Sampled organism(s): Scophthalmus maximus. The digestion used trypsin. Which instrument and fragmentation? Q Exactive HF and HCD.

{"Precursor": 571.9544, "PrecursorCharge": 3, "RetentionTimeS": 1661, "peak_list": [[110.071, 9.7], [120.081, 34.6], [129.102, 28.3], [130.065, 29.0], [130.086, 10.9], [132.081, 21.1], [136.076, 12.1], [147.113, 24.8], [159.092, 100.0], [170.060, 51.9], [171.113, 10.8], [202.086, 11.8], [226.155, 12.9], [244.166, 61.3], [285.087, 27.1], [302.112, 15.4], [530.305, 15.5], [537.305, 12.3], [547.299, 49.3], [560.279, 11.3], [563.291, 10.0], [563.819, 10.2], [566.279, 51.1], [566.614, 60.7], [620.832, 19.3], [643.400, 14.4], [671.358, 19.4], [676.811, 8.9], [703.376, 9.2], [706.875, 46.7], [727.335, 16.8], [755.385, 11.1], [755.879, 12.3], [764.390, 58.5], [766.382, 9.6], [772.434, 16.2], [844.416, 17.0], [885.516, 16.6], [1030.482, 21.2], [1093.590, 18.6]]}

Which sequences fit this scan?
1. WDATFPHRPNFTPK - 99%

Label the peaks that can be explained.
y1 147.113
y2 244.166
y6 703.376
y9 1093.590
y9^2 547.299
y10^2 620.832
y11^2 671.358
y12^2 706.875
y13^2 764.390
b2 302.112
y1-H2O 129.102
y1-NH3 130.086
y2-H2O 226.155
y13-H2O^2 755.385
y13-NH3^2 755.879
b11-NH3^2 676.811
b12-NH3^2 727.335
precursor-NH3^3 566.279
H immonium 110.071
F immonium 120.081
W immonium 159.092
precursor-NH3^3 iso1 566.614

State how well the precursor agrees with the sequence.
Theoretical m/z = 571.9547, thus error = -0.6 ppm.

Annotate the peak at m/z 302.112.
You are looking at b2 at m/z 302.112, which corresponds to the first 2 residues (WD), charge 1+.

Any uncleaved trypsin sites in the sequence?
There are none.